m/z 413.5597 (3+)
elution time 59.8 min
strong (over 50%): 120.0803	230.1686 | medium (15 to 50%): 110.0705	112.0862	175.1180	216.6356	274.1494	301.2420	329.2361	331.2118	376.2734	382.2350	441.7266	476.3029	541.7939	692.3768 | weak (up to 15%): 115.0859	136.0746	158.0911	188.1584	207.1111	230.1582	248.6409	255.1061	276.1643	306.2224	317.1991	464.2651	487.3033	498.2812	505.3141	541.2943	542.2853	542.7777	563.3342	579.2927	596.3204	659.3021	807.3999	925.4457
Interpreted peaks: tag ion (230.17), imm F (120.08), y1 (175.12), y4²⁺ (274.15), b1 (329.24), a1 (301.24), y3²⁺ (216.64), imm R-NH3 (112.09), b2 (476.30), b4 (692.38), y2 (276.16), b3 (563.33), y1-NH3 (158.09), b5 (807.40), y5-NH3 (659.30)
First choice: (tmt)-VFSEDRTR [99%]
Elemental formula: C50[13C]4H88N15[15N]O17
Precursor mass error: -3.6 ppm
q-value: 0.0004
Measured neutral mass: 1237.657 Da
Residues whose order the peaks leave open: none

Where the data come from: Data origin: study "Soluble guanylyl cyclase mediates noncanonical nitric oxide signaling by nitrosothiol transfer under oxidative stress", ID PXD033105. Species in the dataset: Mus musculus and Rattus norvegicus. The study asks how soluble guanylyl cyclase (GC1) alpha subunit transfers nitrosothiols to other proteins (transnitrosation) under oxidative stress, including to oxidized thioredoxin 1 and RhoA. Cysteine S-nitrosation targets were identified by TMT-labelled quantitative proteomics with biotin-switch enrichment of modified peptides. The peptides result from digestion with trypsin. The instrument used was Q Exactive HF.